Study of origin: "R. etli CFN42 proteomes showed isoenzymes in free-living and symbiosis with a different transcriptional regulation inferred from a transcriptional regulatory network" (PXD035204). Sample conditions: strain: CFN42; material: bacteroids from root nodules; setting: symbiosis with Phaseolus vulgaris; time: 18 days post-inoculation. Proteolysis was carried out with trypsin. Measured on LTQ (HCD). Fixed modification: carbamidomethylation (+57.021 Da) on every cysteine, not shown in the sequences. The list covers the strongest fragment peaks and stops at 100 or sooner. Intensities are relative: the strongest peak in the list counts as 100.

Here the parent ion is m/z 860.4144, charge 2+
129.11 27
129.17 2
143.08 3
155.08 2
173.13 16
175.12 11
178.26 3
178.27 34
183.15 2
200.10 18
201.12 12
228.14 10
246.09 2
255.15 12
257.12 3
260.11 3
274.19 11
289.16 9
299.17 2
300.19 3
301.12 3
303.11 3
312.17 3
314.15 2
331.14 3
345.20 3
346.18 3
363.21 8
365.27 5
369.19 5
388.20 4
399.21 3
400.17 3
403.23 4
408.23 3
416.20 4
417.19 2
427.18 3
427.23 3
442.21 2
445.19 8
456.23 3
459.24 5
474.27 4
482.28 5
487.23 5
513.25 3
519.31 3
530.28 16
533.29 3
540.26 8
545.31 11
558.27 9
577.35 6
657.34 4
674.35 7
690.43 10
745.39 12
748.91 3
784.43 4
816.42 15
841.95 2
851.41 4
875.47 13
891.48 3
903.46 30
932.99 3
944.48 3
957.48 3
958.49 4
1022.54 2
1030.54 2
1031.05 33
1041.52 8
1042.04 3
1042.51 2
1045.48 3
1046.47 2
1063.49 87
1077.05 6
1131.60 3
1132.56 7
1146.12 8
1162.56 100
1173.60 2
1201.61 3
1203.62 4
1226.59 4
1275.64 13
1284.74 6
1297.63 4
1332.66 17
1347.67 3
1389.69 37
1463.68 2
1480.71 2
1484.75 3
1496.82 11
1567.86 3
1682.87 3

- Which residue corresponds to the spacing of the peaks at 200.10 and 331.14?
  That is a gap of 131.04, so it matches methionine (M) (residue mass 131.04).

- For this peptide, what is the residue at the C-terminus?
  The residue is arginine (R).

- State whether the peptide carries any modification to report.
  No modifications to list.

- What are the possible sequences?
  {"AAGMGGIVCSAAEAAEVR": 0.99}

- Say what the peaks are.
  {"b2+": 143.08, "y1+": 175.12, "b3+": 200.10, "internal GGI": 228.14, "internal GMG": 246.09, "internal VC": 260.11, "y2+": 274.19, "internal GMGG": 303.11, "b4+": 331.14, "y3+": 403.23, "a6+": 417.19, "b6-H2O+": 427.18, "b6+": 445.19, "y4+": 474.27, "a7+": 530.28, "b7-H2O+": 540.26, "y5+": 545.31, "b7+": 558.27, "b8+": 657.34, "y6+": 674.35, "y7+": 745.39, "y8+": 816.42, "prec-H2O++": 851.41, "y9+": 903.46, "y10-H2O+": 1045.48, "y10+": 1063.49, "y11+": 1162.56, "y12+": 1275.64, "y13+": 1332.66, "y14+": 1389.69}

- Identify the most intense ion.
  m/z 1162.56, ion y11+, the last 11 residues (VCSAAEAAEVR), charge 1+.

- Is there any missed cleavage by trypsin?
  Missed sites: 0.

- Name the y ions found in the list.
  y1, y2, y3, y4, y5, y6, y7, y8, y9, y10, y11, y12, y13 and y14.

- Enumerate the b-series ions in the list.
  b2, b3, b4, b6, b7 and b8.